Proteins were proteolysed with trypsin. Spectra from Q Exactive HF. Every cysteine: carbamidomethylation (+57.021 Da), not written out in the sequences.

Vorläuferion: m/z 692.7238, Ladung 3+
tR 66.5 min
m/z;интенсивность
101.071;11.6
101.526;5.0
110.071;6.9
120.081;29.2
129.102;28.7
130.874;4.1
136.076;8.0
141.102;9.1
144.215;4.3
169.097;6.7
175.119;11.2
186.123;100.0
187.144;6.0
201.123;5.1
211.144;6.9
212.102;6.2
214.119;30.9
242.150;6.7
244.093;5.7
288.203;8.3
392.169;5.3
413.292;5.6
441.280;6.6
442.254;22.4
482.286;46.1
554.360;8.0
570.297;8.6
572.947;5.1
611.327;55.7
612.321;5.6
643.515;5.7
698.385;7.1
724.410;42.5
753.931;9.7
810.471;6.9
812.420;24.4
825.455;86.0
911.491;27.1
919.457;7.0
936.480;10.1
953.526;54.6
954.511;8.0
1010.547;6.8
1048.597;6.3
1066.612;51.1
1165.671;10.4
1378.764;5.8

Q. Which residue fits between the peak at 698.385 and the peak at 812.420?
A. Observed 114.035, residue mass 114.043, matched to asparagine (N).

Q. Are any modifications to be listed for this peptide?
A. No.

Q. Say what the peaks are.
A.
| m/z | ion |
|---|---|
| 175.119 | y(1) |
| 288.203 | y(2) |
| 482.286 | y(4) |
| 611.327 | y(5) |
| 724.410 | y(6) |
| 825.455 | y(7) |
| 953.526 | y(8) |
| 1066.612 | y(9) |
| 1165.671 | y(10) |
| 1378.764 | y(12) |
| 753.931 | y(13)^2 |
| 810.471 | y(14)^2 |
| 214.119 | b(2) |
| 570.297 | b(5) |
| 698.385 | b(6) |
| 812.420 | b(7) |
| 911.491 | b(8) |
| 1010.547 | b(9) |
| 936.480 | y(8)-17 |
| 1048.597 | y(9)-18 |
| 186.123 | a(2) |
| 242.150 | internal-LQ |
| 244.093 | internal-QD |
| 441.280 | internal-KNVV |
| 101.071 | imm(Q) |
| 110.071 | imm(H) |

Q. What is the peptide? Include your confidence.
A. NVQDIKNVVLQTLEGHLR [99%]

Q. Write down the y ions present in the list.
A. y1, y2, y4, y5, y6, y7, y8, y9, y10, y12, y13 and y14.

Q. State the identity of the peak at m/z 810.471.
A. m/z 810.471 is y(14)^2: the last 14 residues (IKNVVLQTLEGHLR), charge 2+.